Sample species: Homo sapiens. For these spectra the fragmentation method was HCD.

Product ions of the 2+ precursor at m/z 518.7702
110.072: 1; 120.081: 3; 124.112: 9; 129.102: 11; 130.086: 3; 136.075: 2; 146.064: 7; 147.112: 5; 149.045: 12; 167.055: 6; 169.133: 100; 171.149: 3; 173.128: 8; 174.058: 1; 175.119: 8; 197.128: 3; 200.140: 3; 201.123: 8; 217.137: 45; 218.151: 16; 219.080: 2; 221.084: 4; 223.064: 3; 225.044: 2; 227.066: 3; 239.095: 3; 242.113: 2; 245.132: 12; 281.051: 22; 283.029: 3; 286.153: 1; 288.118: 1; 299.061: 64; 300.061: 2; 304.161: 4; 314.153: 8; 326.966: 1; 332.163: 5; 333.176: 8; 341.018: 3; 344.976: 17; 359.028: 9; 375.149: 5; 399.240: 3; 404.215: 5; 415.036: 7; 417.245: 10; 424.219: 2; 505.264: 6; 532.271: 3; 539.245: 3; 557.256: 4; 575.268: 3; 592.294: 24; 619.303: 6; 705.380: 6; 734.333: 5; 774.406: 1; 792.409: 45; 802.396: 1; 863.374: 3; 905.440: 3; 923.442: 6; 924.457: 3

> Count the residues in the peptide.
It has 10 residues.

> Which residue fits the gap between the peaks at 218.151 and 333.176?
It works out to 115.025, which fits asparagine (N) with deamidation (residue mass 115.027).

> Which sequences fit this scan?
LMSLSTAN[Deamidated]AK
Estimated probability: 0.99

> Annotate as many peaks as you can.
129.102 -> y1-H2O, 130.086 -> y1-NH3, 147.112 -> y1, 200.140 -> y2-H2O, 201.123 -> y2-NH3, 217.137 -> a2, 218.151 -> y2, 245.132 -> b2, 288.118 -> internal TAN[Deamidated], 314.153 -> b3-H2O, 332.163 -> b3, 333.176 -> y3, 375.149 -> internal STAN[Deamidated], 404.215 -> y4, 505.264 -> y5, 532.271 -> b5, 575.268 -> y6-NH3, 592.294 -> y6, 705.380 -> y7, 774.406 -> y8-H2O, 792.409 -> y8, 905.440 -> y9-H2O, 923.442 -> y9